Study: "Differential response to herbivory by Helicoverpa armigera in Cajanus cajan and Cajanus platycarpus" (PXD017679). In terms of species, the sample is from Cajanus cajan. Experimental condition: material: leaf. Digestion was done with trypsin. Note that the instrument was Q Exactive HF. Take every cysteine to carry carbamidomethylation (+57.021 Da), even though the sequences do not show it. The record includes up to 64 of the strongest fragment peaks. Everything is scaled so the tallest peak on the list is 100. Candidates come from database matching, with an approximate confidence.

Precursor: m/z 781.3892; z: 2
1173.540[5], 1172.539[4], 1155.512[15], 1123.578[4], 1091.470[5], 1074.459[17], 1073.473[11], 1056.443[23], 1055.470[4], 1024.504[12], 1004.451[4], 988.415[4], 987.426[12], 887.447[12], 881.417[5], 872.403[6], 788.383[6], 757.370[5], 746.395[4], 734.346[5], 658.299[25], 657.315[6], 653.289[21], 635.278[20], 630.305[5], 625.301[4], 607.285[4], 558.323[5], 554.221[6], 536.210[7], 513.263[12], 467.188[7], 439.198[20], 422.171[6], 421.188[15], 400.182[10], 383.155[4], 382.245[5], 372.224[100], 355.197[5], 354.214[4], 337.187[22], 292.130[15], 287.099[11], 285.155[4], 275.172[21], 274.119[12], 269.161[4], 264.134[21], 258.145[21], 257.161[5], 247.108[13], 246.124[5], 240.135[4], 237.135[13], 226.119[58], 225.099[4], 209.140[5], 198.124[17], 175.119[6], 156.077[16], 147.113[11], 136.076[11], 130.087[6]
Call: QYFVHVDDSVPQK (confidence 99%)
Modifications: none
Chemical formula: C71H104N18O22
Monoisotopic mass: 1560.7573 Da
Intensity explained: 67%
Observed mass: 1560.764 Da
Residues whose order the peaks leave open: Q1-Y2
Peak labels:
1173.540[5] [b10-18 M+1], 1172.539[4] [b10-18], 1155.512[15] [?], 1123.578[4] [y10], 1091.470[5] [b9], 1074.459[17] [b9-17], 1073.473[11] [b9-18], 1056.443[23] [?], 1055.470[4] [?], 1024.504[12] [y9], 1004.451[4] [b8], 988.415[4] [?], 987.426[12] [b8-17], 887.447[12] [y8], 881.417[5] [?], 872.403[6] [b7-17], 788.383[6] [y7], 757.370[5] [b6-17], 746.395[4] [?], 734.346[5] [?], 658.299[25] [b5-17], 657.315[6] [b5-18], 653.289[21] [?], 635.278[20] [?], 630.305[5] [?], 625.301[4] [?], 607.285[4] [?], 558.323[5] [y5], 554.221[6] [?], 536.210[7] [?], 513.263[12] [?], 467.188[7] [internal HVDD], 439.198[20] [b3], 422.171[6] [b3-17], 421.188[15] [b3-18], 400.182[10] [?], 383.155[4] [?], 382.245[5] [?], 372.224[100] [y3], 355.197[5] [y3-17], 354.214[4] [y3-18], 337.187[22] [?], 292.130[15] [b2], 287.099[11] [?], 285.155[4] [?], 275.172[21] [y2], 274.119[12] [b2-18], 269.161[4] [?], 264.134[21] [a2], 258.145[21] [y2-17], 257.161[5] [y2-18], 247.108[13] [?], 246.124[5] [?], 240.135[4] [?], 237.135[13] [internal VH], 226.119[58] [internal PQ], 225.099[4] [?], 209.140[5] [internal VH-28], 198.124[17] [internal PQ-28], 175.119[6] [?], 156.077[16] [?], 147.113[11] [y1], 136.076[11] [imm(Y)], 130.087[6] [y1-17]